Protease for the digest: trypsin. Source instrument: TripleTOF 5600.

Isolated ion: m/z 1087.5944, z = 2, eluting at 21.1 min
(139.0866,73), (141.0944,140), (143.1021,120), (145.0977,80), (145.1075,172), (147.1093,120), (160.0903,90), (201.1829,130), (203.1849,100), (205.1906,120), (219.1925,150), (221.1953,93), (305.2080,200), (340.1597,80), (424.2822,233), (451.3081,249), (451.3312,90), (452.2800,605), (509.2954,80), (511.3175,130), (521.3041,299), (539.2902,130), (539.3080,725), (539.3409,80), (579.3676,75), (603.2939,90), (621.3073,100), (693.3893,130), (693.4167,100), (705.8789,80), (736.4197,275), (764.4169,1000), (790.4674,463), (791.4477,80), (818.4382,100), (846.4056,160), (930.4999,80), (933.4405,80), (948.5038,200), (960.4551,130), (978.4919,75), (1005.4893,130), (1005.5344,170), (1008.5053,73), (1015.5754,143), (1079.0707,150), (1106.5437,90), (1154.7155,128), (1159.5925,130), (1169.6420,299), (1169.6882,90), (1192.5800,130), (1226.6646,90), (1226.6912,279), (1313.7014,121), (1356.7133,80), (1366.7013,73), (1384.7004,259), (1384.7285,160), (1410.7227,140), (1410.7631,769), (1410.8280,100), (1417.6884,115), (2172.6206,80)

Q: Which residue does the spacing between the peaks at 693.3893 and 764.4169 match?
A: Gap 71.0276: alanine (A), residue mass 71.0371.

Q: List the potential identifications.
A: [iTRAQ8plex]-FSPGAPSGPGPQPNQK[iTRAQ8plex] [99%]

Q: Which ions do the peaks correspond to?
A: b5 = 764.4169 | y11 = 1410.7631 | b2 = 539.3080 | b1 = 452.2800 | y4 = 790.4674 | b2-H2O = 521.3041 | y8 = 1169.6420 | y9 = 1226.6912 | a5 = 736.4197 | y1 = 451.3081 | a1 = 424.2822 | cleaved tag = 305.2080 | b7 = 948.5038 | b8 = 1005.5344 | b12 = 1384.7285 | precursor-NH3 2+ = 1079.0707 | y6 = 1015.5754 | b10 = 1159.5925 | a2 = 511.3175 | b4 = 693.3893 | y10 = 1313.7014 | y3 = 693.4167 | y14 2+ = 818.4382 | internal-QPN = 340.1597 | y11 2+ = 705.8789 | b7-H2O = 930.4999 | a12 = 1356.7133 | y2 = 579.3676 | b12-H2O = 1366.7013

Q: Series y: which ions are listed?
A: y1, y2, y3, y4, y6, y8, y9, y10, y11 and y14.

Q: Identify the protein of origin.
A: Zyxin (Zyx, Q62523), residues 271 to 286.

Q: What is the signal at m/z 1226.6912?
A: m/z 1226.6912 is labelled y9, which refers to the last 9 residues (GPGPQPNQK), charge 1+.